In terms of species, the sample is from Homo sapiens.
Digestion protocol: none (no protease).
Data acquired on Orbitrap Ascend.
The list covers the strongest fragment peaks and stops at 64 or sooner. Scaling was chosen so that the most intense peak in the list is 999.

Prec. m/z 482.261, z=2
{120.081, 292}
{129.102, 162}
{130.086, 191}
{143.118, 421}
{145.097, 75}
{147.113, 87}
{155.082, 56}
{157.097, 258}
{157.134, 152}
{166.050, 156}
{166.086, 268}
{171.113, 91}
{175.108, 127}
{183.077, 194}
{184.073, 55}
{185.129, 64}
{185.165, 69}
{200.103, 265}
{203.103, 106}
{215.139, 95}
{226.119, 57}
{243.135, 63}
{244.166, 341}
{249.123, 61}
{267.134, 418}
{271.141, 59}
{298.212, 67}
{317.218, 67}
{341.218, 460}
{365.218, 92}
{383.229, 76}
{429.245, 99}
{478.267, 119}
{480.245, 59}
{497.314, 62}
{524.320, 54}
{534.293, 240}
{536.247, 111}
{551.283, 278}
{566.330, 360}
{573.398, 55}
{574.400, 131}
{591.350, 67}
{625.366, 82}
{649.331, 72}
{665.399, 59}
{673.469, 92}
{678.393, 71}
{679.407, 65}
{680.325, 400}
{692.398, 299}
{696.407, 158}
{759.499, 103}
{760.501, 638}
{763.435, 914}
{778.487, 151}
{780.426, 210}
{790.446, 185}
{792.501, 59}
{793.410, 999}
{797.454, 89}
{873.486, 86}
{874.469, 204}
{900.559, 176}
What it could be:
* AVLEADFAK, 99%
Modifications: none | Elemental formula: C44H70N10O14 | Cleavages seen: 6 of 8 | Taxon: Homo sapiens | Observed mass: 962.507 Da | Order taken from the database: A1-V2, F7-A8
Ion assignments: imm. F at 120.081 | y1-H2O at 129.102 | y1-NH3 at 130.086 | a2 at 143.118 | y1 at 147.113 | b2 at 171.113 | y3 at 365.218 | y4 at 480.245 | y5 at 551.283 | y6 at 680.325 | y7 at 793.410 | y8-H2O at 874.469
Probably co-isolated: AQATISFPK, 2+, precursor 481.77. Ions: b2 at 200.103 | y2 at 244.166 | b3 at 271.141 | y4 at 478.267 | y5 at 591.350 | y6 at 692.398 | y7 at 763.435